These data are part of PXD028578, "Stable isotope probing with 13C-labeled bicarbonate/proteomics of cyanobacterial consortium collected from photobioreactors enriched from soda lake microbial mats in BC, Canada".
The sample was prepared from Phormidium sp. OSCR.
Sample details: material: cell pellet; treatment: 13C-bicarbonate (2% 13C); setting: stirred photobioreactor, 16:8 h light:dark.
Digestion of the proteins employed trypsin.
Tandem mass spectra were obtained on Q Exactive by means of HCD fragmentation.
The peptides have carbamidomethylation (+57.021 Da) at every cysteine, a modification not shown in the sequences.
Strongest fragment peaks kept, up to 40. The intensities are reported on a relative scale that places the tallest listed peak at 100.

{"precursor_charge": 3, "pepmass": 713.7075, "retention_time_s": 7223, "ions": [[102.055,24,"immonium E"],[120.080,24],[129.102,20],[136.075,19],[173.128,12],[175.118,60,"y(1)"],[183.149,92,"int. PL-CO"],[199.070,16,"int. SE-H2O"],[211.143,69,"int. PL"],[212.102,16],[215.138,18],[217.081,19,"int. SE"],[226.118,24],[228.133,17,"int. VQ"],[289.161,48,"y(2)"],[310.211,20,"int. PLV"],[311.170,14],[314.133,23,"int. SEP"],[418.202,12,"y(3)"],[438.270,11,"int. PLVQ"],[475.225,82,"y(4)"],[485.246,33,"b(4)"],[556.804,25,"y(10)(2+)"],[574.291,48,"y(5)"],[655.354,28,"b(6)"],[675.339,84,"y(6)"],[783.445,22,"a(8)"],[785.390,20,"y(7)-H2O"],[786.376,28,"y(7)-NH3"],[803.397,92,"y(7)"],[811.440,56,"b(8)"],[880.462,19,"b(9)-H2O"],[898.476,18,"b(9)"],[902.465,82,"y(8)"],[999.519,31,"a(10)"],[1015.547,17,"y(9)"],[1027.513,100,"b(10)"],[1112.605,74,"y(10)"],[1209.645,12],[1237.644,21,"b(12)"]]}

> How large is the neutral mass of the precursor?
Result 2138.101 Da; calc: (m/z − 1.00728) × 3.

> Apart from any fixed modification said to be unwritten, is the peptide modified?
No, none.

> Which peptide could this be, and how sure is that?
{"NRVDGLGVSEPLVQTVGENR": "99%"}

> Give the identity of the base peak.
The signal at m/z 1027.513 is annotated b(10): the first 10 residues (NRVDGLGVSE), charge 1+.

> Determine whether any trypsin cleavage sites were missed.
The chain stayed uncut after R2, which makes 1.

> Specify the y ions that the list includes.
y1, y2, y3, y4, y5, y6, y7, y8, y9 and y10.